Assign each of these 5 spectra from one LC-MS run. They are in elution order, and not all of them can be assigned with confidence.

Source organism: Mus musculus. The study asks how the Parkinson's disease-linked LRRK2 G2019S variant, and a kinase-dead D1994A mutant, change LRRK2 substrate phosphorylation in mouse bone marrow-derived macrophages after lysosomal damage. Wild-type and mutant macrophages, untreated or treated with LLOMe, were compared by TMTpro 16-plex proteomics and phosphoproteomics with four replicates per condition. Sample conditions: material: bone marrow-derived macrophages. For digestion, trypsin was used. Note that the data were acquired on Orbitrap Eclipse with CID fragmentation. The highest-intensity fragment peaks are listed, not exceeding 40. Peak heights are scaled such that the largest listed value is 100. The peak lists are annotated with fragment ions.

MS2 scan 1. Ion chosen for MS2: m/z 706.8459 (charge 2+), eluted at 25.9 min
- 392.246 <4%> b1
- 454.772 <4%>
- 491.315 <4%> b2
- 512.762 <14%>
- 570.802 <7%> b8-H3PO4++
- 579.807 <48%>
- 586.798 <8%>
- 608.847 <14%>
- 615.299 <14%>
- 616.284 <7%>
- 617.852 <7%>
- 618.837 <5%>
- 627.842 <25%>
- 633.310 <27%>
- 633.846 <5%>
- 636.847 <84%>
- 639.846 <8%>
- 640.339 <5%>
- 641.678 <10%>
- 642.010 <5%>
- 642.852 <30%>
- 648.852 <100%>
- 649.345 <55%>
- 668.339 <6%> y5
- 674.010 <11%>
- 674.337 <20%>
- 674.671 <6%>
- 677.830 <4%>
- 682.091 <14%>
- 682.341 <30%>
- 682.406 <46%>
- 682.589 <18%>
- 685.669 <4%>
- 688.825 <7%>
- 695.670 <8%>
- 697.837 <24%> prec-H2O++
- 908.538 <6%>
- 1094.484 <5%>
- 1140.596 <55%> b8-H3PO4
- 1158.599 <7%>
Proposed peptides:
1) (+304.21)-SVSS(+79.97)SSYRR - 0.35
2) (+304.21)-SVS(+79.97)SSSYRR - 0.25
3) (+304.21)-SVSSSS(+79.97)YRR - 0.15
4) (+304.21)-SVSSS(+79.97)SYRR - 0.10

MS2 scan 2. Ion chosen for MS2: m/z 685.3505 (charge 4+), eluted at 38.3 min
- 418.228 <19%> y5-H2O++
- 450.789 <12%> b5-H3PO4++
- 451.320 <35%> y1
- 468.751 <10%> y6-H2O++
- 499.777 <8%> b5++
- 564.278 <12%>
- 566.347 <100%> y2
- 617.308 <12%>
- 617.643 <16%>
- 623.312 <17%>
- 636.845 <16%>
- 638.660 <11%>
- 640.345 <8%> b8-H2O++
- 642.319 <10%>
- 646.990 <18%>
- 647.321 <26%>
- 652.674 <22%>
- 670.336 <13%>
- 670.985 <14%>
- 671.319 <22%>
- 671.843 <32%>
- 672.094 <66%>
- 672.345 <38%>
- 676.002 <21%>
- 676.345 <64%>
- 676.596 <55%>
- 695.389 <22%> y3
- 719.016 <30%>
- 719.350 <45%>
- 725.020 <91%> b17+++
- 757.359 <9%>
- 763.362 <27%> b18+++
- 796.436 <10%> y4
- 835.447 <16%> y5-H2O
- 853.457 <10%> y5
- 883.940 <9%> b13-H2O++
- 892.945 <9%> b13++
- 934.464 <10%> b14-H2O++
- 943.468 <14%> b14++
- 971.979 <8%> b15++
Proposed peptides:
1) (+304.21)-RSRLT(+79.97)PTTPESSSTGTEDK(+304.21) - 0.50
2) (+304.21)-RS(+79.97)RLTPTTPESSSTGTEDK(+304.21) - 0.30

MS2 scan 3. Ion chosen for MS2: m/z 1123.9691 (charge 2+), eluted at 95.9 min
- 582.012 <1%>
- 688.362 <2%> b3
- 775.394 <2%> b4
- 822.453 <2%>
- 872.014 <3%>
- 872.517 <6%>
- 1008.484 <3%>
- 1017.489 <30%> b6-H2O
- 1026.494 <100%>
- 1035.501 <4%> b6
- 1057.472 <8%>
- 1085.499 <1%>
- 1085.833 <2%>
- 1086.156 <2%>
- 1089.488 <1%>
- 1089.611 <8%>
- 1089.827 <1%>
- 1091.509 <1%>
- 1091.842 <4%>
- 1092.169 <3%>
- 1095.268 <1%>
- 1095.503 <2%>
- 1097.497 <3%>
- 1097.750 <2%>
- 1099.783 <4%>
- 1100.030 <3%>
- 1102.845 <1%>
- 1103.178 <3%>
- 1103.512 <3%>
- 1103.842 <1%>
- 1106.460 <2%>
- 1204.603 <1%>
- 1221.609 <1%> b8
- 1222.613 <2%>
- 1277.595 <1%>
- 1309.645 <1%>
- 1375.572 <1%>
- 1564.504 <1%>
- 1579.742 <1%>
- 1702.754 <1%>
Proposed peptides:
1) (+304.21)-GYYSPYSVS(+79.97)GSGSTAGS(+79.97)R - 0.10
2) (+304.21)-GYYSPYSVS(+79.97)GSGS(+79.97)TAGSR - 0.10
3) (+304.21)-GYYSPYSVSGS(+79.97)GSTAGS(+79.97)R - 0.05
4) (+304.21)-GYYSPYSVS(+79.97)GS(+79.97)GSTAGSR - 0.05

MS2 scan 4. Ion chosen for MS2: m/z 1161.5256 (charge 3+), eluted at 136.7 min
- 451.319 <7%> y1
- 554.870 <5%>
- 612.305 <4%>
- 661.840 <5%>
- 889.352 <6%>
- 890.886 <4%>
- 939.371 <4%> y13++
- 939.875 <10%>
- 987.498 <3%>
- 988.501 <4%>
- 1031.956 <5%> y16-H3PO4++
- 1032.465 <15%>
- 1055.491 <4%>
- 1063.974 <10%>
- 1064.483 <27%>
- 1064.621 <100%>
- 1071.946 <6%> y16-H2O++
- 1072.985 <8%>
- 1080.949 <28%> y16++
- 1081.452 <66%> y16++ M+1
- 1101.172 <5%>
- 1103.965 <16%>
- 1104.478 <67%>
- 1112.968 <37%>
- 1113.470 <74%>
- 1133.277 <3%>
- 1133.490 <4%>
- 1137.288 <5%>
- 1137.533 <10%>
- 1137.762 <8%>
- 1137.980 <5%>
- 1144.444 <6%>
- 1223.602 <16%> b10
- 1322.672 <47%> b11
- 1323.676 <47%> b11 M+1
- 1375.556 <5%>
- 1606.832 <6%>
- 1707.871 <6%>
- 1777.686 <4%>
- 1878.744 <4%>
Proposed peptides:
1) (+304.21)-DSASDTASAIVPSVT(+79.97)PSVDSDDESFS(+79.97)K(+304.21) - 0.10
2) (+304.21)-DSASDTASAIVPSVT(+79.97)PSVDSDDES(+79.97)FSK(+304.21) - 0.10
3) (+304.21)-DSASDTASAIVPSVTPSVDS(+79.97)DDESFS(+79.97)K(+304.21) - 0.05
4) (+304.21)-DSASDTASAIVPSVTPSVDSDDES(+79.97)FS(+79.97)K(+304.21) - 0.05

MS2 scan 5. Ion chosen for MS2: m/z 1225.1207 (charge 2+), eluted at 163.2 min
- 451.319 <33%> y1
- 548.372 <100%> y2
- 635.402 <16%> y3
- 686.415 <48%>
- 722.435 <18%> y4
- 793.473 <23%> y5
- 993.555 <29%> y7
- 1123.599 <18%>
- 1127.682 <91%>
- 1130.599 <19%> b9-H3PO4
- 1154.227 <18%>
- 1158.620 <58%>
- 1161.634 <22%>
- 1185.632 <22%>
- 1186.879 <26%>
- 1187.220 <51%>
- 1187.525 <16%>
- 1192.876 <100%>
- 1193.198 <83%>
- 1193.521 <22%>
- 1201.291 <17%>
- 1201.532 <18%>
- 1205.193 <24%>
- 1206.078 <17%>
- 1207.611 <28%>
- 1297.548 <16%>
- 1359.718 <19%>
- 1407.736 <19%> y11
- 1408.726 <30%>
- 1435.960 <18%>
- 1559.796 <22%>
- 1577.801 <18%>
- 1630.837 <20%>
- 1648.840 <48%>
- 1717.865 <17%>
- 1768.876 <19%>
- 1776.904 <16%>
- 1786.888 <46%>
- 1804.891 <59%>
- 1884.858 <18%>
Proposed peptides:
1) (+304.21)-ASLGS(+79.97)LEGEVEAEASSPK(+304.21) - 0.65
2) (+304.21)-AS(+79.97)LGSLEGEVEAEASSPK(+304.21) - 0.25